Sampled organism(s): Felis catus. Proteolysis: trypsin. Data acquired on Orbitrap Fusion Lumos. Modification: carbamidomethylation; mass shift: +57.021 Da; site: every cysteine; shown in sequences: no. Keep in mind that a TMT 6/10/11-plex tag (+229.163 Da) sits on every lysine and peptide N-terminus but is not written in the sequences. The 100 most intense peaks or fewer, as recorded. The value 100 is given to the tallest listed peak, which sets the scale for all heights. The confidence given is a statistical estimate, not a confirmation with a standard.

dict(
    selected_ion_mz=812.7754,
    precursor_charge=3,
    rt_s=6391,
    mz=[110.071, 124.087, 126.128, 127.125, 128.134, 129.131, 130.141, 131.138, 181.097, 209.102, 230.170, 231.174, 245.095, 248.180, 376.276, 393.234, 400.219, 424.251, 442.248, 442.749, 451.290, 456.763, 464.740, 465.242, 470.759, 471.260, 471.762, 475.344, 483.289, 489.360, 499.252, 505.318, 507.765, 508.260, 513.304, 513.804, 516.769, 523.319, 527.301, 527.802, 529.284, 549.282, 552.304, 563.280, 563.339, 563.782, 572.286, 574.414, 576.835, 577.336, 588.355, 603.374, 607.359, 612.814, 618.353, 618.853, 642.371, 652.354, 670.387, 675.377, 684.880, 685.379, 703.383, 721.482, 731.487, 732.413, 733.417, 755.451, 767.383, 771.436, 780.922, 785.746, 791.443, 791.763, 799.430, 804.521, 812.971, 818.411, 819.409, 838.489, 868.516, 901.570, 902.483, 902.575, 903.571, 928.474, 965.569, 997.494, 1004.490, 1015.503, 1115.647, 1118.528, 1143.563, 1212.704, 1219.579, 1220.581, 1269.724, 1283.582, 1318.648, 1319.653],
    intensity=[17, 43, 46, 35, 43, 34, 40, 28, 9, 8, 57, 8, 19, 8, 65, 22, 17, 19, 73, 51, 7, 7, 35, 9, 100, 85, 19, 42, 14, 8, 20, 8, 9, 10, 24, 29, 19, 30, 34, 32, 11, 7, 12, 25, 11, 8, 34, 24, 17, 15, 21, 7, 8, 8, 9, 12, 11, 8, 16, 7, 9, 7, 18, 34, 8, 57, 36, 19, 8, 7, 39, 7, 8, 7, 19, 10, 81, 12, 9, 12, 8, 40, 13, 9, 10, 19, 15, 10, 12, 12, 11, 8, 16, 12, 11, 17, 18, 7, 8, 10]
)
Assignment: SPDLLM(ox)HQGPPDTAEIIK
Assignment confidence: 0.90
PTMs: oxidation on M6 | Precursor mass error: -3.8 ppm | Matched intensity: 25% | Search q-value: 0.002 | Source protein: Alpha-ketoglutarate dehydrogenase subunit 4 (KGD4, A0ABI7XYJ1) | Protein positions: 74-91 | Species: Felis catus | Order taken from the database: S1-D3, H7-Q8, P11-D12, T13-A14, E15-I16
Peak identities: imm. H (110.071); tag reporter (126.128); tag reporter (127.125); tag reporter (128.134); tag reporter (129.131); tag reporter (130.141); tag reporter (131.138); intact tag (230.170); intact tag 13C (231.174); y1 (376.276); y2 (489.360); b3 (529.284); b9++ (612.814); b4 (642.371); y4 (731.487); b5 (755.451); b12++ (767.383); precursor-CH4SO+++ (791.443); b6-CH4SO (838.489); b6 (902.483); y6 (903.571); y8 (1115.647); y9 (1212.704); y10 (1269.724)